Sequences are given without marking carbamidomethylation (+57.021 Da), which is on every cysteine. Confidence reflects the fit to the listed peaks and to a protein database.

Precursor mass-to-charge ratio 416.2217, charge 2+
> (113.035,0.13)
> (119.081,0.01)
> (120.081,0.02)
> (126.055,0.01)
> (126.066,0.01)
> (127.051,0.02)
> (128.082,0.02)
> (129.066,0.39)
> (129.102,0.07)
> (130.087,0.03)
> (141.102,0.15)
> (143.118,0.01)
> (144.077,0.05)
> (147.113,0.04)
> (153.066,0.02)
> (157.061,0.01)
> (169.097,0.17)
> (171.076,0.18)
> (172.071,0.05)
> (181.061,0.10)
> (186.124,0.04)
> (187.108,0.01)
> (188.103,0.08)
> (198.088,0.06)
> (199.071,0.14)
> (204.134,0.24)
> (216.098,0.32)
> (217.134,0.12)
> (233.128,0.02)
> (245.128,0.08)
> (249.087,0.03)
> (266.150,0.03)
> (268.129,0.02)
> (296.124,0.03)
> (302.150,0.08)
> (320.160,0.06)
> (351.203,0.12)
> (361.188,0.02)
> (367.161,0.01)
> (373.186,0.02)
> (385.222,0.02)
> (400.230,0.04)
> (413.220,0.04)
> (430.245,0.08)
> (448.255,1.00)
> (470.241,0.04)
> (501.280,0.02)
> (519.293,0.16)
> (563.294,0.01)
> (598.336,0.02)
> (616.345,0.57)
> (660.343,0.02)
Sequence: TNPAPFGK
Probability: 0.99
Modified residues: none
Calculated mass: 830.4287 Da
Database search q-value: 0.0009
Source protein: Phycobiliprotein ApcE (apcE, P28035)
Residues the ladder does not order: T1-N2
Labelled peaks: {"imm. F": 120.08, "y1-H2O": 129.10, "y1-NH3": 130.09, "PA-CO internal": 141.10, "y1": 147.11, "PA internal": 169.10, "y2-H2O": 186.12, "y2-NH3": 187.11, "a2": 188.10, "b2-H2O": 198.09, "b2-NH3": 199.07, "y2": 204.13, "b2": 216.10, "PF-CO internal": 217.13, "PF internal": 245.13, "PAP internal": 266.15, "b3-NH3": 296.12, "PFG internal": 302.15, "y3": 351.20, "b4-NH3": 367.16, "APFG internal": 373.19, "PAPF internal": 413.22, "y4-H2O": 430.25, "y4": 448.26, "PAPFG internal": 470.24, "y5": 519.29, "y6": 616.35}

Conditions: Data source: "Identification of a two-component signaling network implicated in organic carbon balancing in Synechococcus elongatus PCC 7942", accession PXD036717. Sample source (organism): Synechococcus elongatus PCC 7942 = FACHB-805. The study looks for two-component signaling proteins in Synechococcus elongatus PCC 7942 that may sense sugar or energy status, using a strain engineered to export sucrose (CscB-SPS). Proximity labeling with APEX2 fused to RpaA, CikB, ManS or NblS mapped the protein interactors of each factor against the parent strain without the fusion. The runs here are combined search outputs for each bait-versus-control comparison. Conditions of this sample: strain: PCC 7942; material: cells; genotype: sucrose export strain (CscB-SPS); extract: streptavidin-enriched biotinylated proteins; comparison: ManS-APEX2 bait versus parent strain without fusion. Proteolysis: trypsin. Data acquired on Q Exactive. Fragment m/z values are singly charged equivalents where a charge could be assigned, and as recorded otherwise.